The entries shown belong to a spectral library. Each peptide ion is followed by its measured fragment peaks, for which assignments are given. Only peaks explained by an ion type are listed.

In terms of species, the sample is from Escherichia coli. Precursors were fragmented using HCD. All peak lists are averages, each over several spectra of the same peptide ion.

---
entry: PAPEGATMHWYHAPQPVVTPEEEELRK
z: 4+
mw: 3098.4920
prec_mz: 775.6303
MZ: [1029.521, 1130.569, 1229.637, 1425.760, 227.103, 803.427, 515.264, 932.468, 837.881, 674.384, 416.297, 296.197, 297.156, 545.340, 422.240, 1449.632, 852.396, 284.124, 713.381, 565.788, 1012.500, 935.935, 521.309, 1328.700, 892.401, 395.191, 558.922]
intensity: [1.000, 0.407, 0.364, 0.248, 0.186, 0.171, 0.164, 0.123, 0.102, 0.097, 0.086, 0.077, 0.066, 0.057, 0.056, 0.052, 0.049, 0.047, 0.042, 0.038, 0.035, 0.033, 0.033, 0.030, 0.020, 0.020, 0.018]
ion: ["y8", "y9", "y10", "y12", "PE internal", "y6", "y8++", "y7", "b15++", "y5", "y3", "PVV internal", "APQ internal", "y4", "PQPV internal", "b13", "b23+++", "PEG internal", "y12++", "y9++", "y8-NH3", "b17++", "PQPVV internal", "y11", "b9", "b4", "b15+++"]
Confidence: very strong

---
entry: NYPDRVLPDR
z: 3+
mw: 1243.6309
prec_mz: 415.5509
MZ: [484.269, 175.119, 250.118, 136.075, 86.097, 387.198, 378.229, 435.742, 323.182, 475.756, 565.799, 87.056, 500.281, 599.352, 112.087, 369.187, 370.171, 194.102, 213.086, 158.092, 278.113, 88.040, 853.451, 475.261]
intensity: [1.000, 0.480, 0.476, 0.434, 0.386, 0.270, 0.182, 0.097, 0.067, 0.063, 0.053, 0.051, 0.042, 0.041, 0.039, 0.038, 0.035, 0.035, 0.034, 0.033, 0.033, 0.032, 0.023, 0.021]
ion: ["y8++", "y1", "a2", "immonium Y", "immonium L/I", "y3", "y6++", "y7++", "y8+++", "y8-NH3++", "y9++", "a1", "y4", "y5", "immonium R-NH3", "y3-H2O", "y3-NH3", "y3++", "PD internal", "y1-NH3", "b2", "immonium D", "y7-NH3", "y8-H2O++"]
Confidence: very strong

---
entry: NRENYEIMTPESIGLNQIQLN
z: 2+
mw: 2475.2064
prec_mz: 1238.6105
MZ: [1151.517, 1050.467, 919.428, 806.341, 1577.732, 1326.699, 1549.738, 1123.520, 243.111, 1377.607, 1325.710, 1133.509, 1309.661, 1747.830, 374.204, 2103.023, 1719.819, 677.303, 1022.484, 1861.883, 2075.001, 1464.643, 1308.672, 285.156, 891.433, 357.179, 1989.925, 228.135, 413.216, 899.493, 1634.759]
intensity: [1.000, 0.549, 0.381, 0.347, 0.303, 0.229, 0.218, 0.210, 0.204, 0.193, 0.187, 0.182, 0.171, 0.169, 0.156, 0.139, 0.135, 0.135, 0.132, 0.128, 0.119, 0.117, 0.115, 0.106, 0.099, 0.096, 0.096, 0.092, 0.086, 0.085, 0.083]
ion: ["b9", "b8", "b7", "b6", "b13", "y12 iso1", "a13", "a9", "NQ internal", "b11", "y12", "b9-H2O", "y12-NH3 iso1", "b15", "y3", "b18", "a15", "b5", "a8", "b16", "a18", "b12", "y12-NH3", "GLN internal", "a7", "y3-NH3", "b17", "y2-H2O", "GLNQ internal", "y8", "b14"]
Confidence: very strong

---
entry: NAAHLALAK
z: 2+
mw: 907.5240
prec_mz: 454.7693
MZ: [158.093, 186.088, 652.415, 147.113, 723.453, 129.103, 326.711, 515.356, 578.303, 362.229, 130.087, 402.272, 110.072, 218.150, 397.748, 209.104, 691.391, 394.185, 446.257, 257.124, 251.151, 331.233, 435.274, 240.098, 794.485, 366.188, 200.140, 561.282, 280.140, 169.061, 298.211, 377.157, 663.395, 674.362, 223.155]
intensity: [1.000, 0.784, 0.716, 0.689, 0.651, 0.640, 0.597, 0.509, 0.499, 0.454, 0.442, 0.417, 0.416, 0.411, 0.375, 0.339, 0.254, 0.253, 0.226, 0.189, 0.167, 0.160, 0.156, 0.132, 0.122, 0.098, 0.093, 0.076, 0.052, 0.051, 0.051, 0.048, 0.047, 0.043, 0.041]
ion: ["a2", "b2", "y6", "y1", "y7", "y1-H2O", "y6++", "y5", "b6", "y7++", "y1-NH3", "y4", "immonium H", "y2", "y8++", "AH internal", "b7", "b4", "prec-NH3++", "b3", "HL internal", "y3", "HLAL internal", "b3-NH3", "y8", "a4", "y2-H2O", "b6-NH3", "AAH internal", "b2-NH3", "LAL internal", "b4-NH3", "a7", "b7-NH3", "HL-CO internal"]
Confidence: very strong